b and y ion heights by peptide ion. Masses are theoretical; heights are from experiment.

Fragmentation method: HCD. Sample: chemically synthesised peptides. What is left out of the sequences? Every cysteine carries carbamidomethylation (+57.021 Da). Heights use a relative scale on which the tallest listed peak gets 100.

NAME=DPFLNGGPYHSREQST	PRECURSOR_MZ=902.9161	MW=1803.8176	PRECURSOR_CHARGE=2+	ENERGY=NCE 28
(213.0870 6) = b2+
(335.1561 2) = y3+
(360.1554 26) = b3+
(473.2395 10) = b4+
(587.2824 5) = b5+
(609.7785 2) = y11++
(620.2998 5) = y5+
(644.3038 4) = b6+
(666.8000 8) = y12++
(671.3204 2) = b12++
(701.3253 4) = b7+
(707.3318 13) = y6+
(723.3420 15) = y13++
(735.8417 3) = b13++
(796.8762 15) = y14++
(799.8710 13) = b14++
(843.3870 15) = b15++
(844.3907 9) = y7+
(845.4026 100) = y15++
(961.4414 2) = b9+
(1098.5004 5) = b10+
(1104.5068 12) = y9+
(1161.5283 6) = y10+
(1218.5498 12) = y11+
(1332.5928 14) = y12+
(1445.6768 3) = y13+
END

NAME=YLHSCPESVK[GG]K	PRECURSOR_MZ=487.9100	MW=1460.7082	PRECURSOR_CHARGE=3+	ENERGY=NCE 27
(147.1128 7) = y1+
(244.6632 1) = y3++
(277.1547 5) = b2+
(288.1792 5) = y4++
(331.1418 13) = b5++
(379.6682 23) = b6++
(389.2507 33) = y2+
(401.2269 29) = y6++
(414.2136 15) = b3+
(444.1895 25) = b7++
(481.2422 3) = y7++
(487.7055 6) = b8++
(488.3191 21) = y3+
(501.2456 7) = b4+
(575.3511 100) = y4+
(593.2877 23) = y9++
(649.8297 5) = y10++
(661.2762 69) = b5+
(704.3937 13) = y5+
(758.3290 3) = b6+
(801.4465 12) = y6+
(887.3716 11) = b7+
(974.4036 4) = b8+
(1048.5092 1) = y8+
(1073.4720 2) = b9+
END

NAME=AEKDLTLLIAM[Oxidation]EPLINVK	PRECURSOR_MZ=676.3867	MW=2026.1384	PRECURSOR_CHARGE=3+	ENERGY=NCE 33
(147.1128 13) = y1+
(201.0870 4) = b2+
(246.1812 7) = y2+
(329.1819 3) = b3+
(342.2262 10) = y6++
(360.2242 35) = y3+
(386.2160 4) = b7++
(442.7580 14) = b8++
(444.2089 8) = b4+
(473.3082 19) = y4+
(480.2652 5) = y8++
(499.3000 8) = b9++
(515.7837 2) = y9++
(534.8186 4) = b10++
(557.2930 13) = b5+
(572.3257 5) = y10++
(586.3923 7) = y5+
(608.3363 1) = b11++
(628.8678 1) = y11++
(658.3406 14) = b6+
(683.4450 100) = y6+
(771.4247 54) = b7+
(812.4876 30) = y7+
(884.5088 67) = b8+
(959.5230 28) = y8+
(997.5928 11) = b9+
(1030.5602 39) = y9+
(1068.6299 5) = b10+
(1143.6442 7) = y10+
(1344.7079 1) = b12+
END

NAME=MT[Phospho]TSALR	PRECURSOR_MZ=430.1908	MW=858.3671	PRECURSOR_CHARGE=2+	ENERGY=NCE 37
(175.1190 90) = y1+
(288.2030 16) = y2+
(313.0618 4) = b2+
(359.2401 29) = y3+
(446.2722 100) = y4+
(547.3198 92) = y5+
END

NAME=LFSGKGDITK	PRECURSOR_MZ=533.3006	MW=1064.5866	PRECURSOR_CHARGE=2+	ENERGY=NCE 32
(147.1128 14) = y1+
(248.1605 11) = y2+
(261.1598 17) = b2+
(331.1976 2) = y6++
(348.1918 2) = b3+
(359.7083 2) = y7++
(361.2445 8) = y3+
(403.2243 38) = y8++
(476.2715 1) = y4+
(476.7585 53) = y9++
(533.3082 82) = b5+
(661.3879 3) = y6+
(705.3566 10) = b7+
(718.4094 18) = y7+
(805.4414 100) = y8+
(818.4407 5) = b8+
(919.4883 4) = b9+
(952.5098 20) = y9+
END

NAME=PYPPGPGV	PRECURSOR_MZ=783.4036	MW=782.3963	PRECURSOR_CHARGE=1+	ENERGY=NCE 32
(261.1234 7) = b2+
(272.1605 4) = y3+
(329.1819 3) = y4+
(358.1761 2) = b3+
(426.2347 14) = y5+
(512.2504 1) = b5+
(523.2875 100) = y6+
(686.3508 2) = y7+
END

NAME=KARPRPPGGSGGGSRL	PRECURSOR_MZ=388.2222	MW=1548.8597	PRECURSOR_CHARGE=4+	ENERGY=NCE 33
(132.1019 5) = y1+
(188.1212 5) = y3++
(216.6319 22) = y4++
(245.1426 16) = y5++
(273.6534 4) = y6++
(287.5120 2) = b8+++
(288.2030 12) = y2+
(306.5191 2) = b9+++
(335.5298 3) = b10+++
(356.2405 3) = b3+
(375.2350 67) = y3+
(430.7643 6) = b8++
(432.2565 100) = y4+
(459.2750 54) = b9++
(473.5956 2) = b15+++
(474.5955 12) = y15+++
(489.2780 83) = y5+
(502.7910 30) = b10++
(531.3018 56) = b11++
(546.2994 49) = y6+
(559.8125 16) = b12++
(588.3232 3) = b13++
(597.8206 2) = y13++
(609.3943 2) = b5+
(633.3315 1) = y7+
END

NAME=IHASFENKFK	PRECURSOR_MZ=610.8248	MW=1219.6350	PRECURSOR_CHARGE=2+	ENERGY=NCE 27
(147.1128 9) = y1+
(251.1503 70) = b2+
(294.1812 10) = y2+
(322.1874 22) = b3+
(409.2194 3) = b4+
(422.2762 2) = y3+
(536.3191 5) = y4+
(537.7720 5) = b9++
(554.2827 81) = y9++
(556.2878 3) = b5+
(665.3617 4) = y5+
(685.3304 4) = b6+
(799.3734 3) = b7+
(812.4301 7) = y6+
(899.4622 31) = y7+
(927.4683 5) = b8+
(970.4993 100) = y8+
(1074.5367 4) = b9+
(1107.5582 1) = y9+
END